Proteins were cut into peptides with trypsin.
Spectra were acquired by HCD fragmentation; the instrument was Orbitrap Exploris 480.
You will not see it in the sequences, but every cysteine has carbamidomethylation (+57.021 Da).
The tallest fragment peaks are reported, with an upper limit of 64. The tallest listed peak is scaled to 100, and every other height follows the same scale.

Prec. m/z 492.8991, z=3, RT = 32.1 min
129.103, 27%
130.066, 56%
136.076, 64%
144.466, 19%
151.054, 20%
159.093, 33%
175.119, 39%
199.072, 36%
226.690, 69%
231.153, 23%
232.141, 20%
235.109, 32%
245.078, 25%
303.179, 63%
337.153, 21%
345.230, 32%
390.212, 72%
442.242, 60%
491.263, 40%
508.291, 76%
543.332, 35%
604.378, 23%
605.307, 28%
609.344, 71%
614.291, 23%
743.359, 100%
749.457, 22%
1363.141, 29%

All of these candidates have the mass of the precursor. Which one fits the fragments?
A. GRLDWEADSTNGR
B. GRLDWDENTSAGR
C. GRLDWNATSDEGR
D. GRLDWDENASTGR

Selected: B, GRLDWDENTSAGR.

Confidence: 99%
Fragment ions:
159.093: immonium W
175.119: y1
232.141: y2
303.179: y3
390.212: y4
442.242: b4
491.263: y5
605.307: y6
743.359: b6